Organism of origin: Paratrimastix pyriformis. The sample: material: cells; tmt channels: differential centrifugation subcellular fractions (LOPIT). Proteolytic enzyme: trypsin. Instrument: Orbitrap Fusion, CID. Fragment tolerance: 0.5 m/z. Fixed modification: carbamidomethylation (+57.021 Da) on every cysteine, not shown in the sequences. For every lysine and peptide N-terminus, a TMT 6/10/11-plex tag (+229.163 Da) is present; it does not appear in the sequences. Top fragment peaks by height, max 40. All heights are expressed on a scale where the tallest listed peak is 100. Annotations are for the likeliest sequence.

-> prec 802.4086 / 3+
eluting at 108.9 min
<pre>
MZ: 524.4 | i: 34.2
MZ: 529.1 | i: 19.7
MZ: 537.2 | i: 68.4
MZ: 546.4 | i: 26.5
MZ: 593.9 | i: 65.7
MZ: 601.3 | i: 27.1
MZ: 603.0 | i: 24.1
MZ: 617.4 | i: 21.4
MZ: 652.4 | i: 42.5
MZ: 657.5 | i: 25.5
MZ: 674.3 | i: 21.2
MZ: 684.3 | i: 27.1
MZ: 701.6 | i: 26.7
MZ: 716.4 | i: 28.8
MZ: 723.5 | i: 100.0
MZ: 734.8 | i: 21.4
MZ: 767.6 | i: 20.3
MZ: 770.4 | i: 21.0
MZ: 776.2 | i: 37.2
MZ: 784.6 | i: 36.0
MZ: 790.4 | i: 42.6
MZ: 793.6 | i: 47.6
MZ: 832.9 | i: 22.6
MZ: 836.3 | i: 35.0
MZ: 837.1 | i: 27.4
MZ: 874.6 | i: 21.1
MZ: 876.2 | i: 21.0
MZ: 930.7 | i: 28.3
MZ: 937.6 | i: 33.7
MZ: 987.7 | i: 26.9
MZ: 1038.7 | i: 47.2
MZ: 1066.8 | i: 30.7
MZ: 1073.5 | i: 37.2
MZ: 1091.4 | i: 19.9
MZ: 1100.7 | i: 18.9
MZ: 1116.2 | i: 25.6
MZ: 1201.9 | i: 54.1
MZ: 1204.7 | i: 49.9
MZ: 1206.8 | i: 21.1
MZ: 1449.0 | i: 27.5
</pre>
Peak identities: 524.4 -> y4, 546.4 -> b7^2, 601.3 -> b3 or y10^2, 652.4 -> y5, 684.3 -> b9^2, 701.6 -> y12^2, 716.4 -> b4, 723.5 -> y6, 734.8 -> b10^2, 832.9 -> b12-H2O^2, 937.6 -> y8, 1038.7 -> y9, 1066.8 -> b16^2, 1073.5 -> b7-H2O, 1091.4 -> b7, 1116.2 -> b17^2
Assignment: EQNDCQSIYTTLAQLHVR, 99%
Mods: only the fixed ones; Elemental formula: C99[13C]4H166N29[15N]O34S; Monoisotopic mass: 2404.2008 Da; Precursor error: +1.3 ppm; Intensity explained: 41%; Bond coverage: 10 of 17; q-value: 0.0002; From protein: 6-deoxyerythronolide-B synthase EryA1 (PAPYR_2110, A0ABQ8UUU9); Position in protein: 1703-1720; Taxon: Paratrimastix pyriformis